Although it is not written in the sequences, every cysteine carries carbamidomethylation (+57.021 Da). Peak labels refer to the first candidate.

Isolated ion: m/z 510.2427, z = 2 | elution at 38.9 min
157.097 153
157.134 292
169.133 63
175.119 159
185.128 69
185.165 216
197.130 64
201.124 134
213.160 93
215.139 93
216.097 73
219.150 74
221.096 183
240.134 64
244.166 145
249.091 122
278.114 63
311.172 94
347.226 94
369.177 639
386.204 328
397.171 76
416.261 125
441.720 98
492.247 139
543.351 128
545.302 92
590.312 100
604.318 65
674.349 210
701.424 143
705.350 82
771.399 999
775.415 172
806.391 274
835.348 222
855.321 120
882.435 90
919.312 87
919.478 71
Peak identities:
175.119 y1
221.096 a2
249.091 b2
386.204 y6^2
416.261 y3
545.302 y4
674.349 y5
771.399 y6
Best match: M(+15.99)TPEEQLR (99%)
Modifications: oxidation on M1
Molecular formula: C41H70N12O16S
Monoisotopic mass: 1018.4753 Da
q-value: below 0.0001

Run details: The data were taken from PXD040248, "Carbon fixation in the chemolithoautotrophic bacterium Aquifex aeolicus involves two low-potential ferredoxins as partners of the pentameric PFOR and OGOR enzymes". Biological source: Aquifex aeolicus. Conditions of this sample: strain: VF5; material: cells; medium: SME mineral medium with thiosulfate under H2/CO2; time: late exponential phase; extract: total protein extract (5% SDS), S-Trap digestion. The protease here was trypsin. Peptides were fragmented with HCD and the spectra were recorded on Q Exactive.